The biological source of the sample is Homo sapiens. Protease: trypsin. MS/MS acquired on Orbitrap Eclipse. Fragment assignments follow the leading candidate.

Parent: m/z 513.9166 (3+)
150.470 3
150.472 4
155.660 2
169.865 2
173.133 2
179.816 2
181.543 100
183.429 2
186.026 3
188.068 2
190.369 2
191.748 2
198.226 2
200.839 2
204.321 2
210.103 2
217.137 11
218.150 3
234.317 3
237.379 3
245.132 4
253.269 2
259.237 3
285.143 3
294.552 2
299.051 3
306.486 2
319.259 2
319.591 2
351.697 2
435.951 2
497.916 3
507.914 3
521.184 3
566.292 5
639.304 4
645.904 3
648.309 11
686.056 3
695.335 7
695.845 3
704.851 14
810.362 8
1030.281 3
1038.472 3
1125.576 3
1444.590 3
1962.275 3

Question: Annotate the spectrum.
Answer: y12++ (704.851), a2 (217.137), y11++ (648.309), y7 (810.362), y6 (695.335), y5 (566.292), b2 (245.132), y11-H2O++ (639.304), y12-H2O++ (695.845), y9 (1038.472), prec-H2O+++ (507.914), y2 (218.150)

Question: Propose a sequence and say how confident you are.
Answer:
1. MLEKDIDENAYAK: 0.99